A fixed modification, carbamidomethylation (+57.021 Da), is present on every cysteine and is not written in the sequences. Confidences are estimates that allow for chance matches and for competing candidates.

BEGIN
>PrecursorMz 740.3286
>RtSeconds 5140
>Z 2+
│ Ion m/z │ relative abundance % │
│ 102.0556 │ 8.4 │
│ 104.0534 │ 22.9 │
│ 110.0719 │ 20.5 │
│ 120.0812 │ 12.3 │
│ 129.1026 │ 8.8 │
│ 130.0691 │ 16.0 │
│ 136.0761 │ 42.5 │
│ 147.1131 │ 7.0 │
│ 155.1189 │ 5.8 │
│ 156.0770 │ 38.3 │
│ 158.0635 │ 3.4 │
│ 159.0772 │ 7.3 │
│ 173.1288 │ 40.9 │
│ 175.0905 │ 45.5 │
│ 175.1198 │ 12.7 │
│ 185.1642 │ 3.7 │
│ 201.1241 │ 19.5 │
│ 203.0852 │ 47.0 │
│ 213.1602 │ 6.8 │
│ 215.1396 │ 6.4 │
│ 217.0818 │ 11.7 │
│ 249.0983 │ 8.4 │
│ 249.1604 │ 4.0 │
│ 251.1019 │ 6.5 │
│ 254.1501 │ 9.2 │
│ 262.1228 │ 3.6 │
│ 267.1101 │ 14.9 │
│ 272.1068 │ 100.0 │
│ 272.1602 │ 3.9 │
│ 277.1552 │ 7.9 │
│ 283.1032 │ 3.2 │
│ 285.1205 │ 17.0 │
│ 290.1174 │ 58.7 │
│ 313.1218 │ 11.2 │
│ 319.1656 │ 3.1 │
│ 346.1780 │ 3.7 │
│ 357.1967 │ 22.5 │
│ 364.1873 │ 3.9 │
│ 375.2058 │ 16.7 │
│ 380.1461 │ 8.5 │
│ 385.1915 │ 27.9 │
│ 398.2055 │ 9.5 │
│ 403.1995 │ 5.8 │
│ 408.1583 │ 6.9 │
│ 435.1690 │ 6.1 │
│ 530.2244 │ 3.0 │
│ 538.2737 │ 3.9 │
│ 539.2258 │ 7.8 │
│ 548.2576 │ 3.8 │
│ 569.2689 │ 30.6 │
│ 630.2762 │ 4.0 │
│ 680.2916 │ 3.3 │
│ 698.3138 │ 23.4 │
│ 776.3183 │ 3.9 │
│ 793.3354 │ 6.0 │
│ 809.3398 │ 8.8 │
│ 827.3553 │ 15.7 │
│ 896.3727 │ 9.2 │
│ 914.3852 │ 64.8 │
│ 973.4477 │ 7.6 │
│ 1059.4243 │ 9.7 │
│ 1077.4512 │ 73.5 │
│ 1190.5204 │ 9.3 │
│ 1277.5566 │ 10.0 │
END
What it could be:
1) MASIYSEEGNIEH [0.99]
Intensity explained: 83%; Species: Homo sapiens; Stretches of unproven order: M1-A2, G9-N10
Peak annotations: 102.0556 (imm E); 104.0534 (imm M); 110.0719 (imm H); 136.0761 (imm Y); 156.0770 (y1); 159.0772 (int(AS)); 173.1288 (int(SI-28)); 175.0905 (a2); 201.1241 (int(SI)); 203.0852 (b2); 217.0818 (int(SE)); 249.1604 (int(IY-28)); 251.1019 (int(YS)); 254.1501 (int(ASI-18)); 262.1228 (a3); 267.1101 (y2-18); 272.1068 (b3-18); 272.1602 (int(ASI)); 277.1552 (int(IY)); 285.1205 (y2); 290.1174 (b3); 346.1780 (int(SIY-18)); 364.1873 (int(SIY)); 375.2058 (a4); 380.1461 (int(YSE)); 385.1915 (b4-18); 398.2055 (y3); 403.1995 (b4); 530.2244 (y9-18^2); 539.2258 (y9^2); 548.2576 (b5-18); 569.2689 (y5); 630.2762 (y11-18^2); 698.3138 (y6); 809.3398 (y7-18); 827.3553 (y7); 896.3727 (y8-18); 914.3852 (y8); 1077.4512 (y9); 1190.5204 (y10); 1277.5566 (y11)

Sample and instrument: Origin (species): Homo sapiens. The peptide ions were fragmented by HCD.